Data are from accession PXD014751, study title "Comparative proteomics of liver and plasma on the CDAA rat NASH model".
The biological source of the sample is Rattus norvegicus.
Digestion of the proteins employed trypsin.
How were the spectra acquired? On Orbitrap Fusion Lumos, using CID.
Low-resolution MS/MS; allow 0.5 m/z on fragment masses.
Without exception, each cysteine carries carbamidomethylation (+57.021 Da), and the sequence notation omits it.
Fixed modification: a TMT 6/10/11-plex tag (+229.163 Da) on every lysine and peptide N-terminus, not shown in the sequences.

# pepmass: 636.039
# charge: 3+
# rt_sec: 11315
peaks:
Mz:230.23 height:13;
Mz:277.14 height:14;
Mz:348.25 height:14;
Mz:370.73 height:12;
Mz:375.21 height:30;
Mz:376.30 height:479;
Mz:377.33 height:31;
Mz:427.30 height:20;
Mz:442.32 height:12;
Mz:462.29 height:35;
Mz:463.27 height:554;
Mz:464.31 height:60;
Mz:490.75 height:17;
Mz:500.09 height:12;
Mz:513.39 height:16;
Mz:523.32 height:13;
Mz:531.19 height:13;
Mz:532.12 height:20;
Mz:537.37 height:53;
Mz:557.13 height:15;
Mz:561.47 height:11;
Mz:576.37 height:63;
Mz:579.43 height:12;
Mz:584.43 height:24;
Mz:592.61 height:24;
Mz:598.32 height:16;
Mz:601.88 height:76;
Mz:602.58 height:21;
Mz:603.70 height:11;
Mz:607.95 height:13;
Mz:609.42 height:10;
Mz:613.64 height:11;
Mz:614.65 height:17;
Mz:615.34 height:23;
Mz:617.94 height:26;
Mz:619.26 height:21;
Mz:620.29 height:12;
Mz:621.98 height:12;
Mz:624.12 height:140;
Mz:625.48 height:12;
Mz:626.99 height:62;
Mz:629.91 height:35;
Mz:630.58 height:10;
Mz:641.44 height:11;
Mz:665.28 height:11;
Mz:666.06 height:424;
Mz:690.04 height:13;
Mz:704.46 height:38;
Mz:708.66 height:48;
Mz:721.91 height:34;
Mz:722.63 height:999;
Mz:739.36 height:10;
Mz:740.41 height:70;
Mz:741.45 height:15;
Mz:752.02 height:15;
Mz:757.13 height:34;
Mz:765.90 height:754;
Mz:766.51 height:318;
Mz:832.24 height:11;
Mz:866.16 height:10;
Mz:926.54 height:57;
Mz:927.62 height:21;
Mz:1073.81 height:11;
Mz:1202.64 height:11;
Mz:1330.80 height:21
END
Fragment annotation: y1 at 376.30; y1 isotope at 377.33; y2 at 463.27; y2 isotope at 464.31; b9²⁺ at 537.37; y3 at 576.37; b4 at 584.43; b10²⁺ at 601.88; y4-H2O at 615.34; y10-H2O²⁺ at 624.12; b12²⁺ at 666.06; y5 at 704.46; b13²⁺ at 722.63; b6 at 740.41; b6 isotope at 741.45; b14-H2O²⁺ at 757.13; b14²⁺ at 765.90; b8 at 926.54; b8 isotope at 927.62; b10 at 1202.64; b12 at 1330.80
First choice: IVAAGVGEFEAGISK
ID confidence: 99%
Runners-up: nothing close
Mods: only the fixed ones; Chemical formula: C81[13C]8H146N18[15N]2O25; Monoisotopic mass: 1905.0977 Da; Explained intensity: 78%; Bond coverage: 8 of 14; Peptide ends: one end was not made by the enzyme; Order not fixed by the main ion series: I1-A4, G5-V6, G7-E8, A11-G12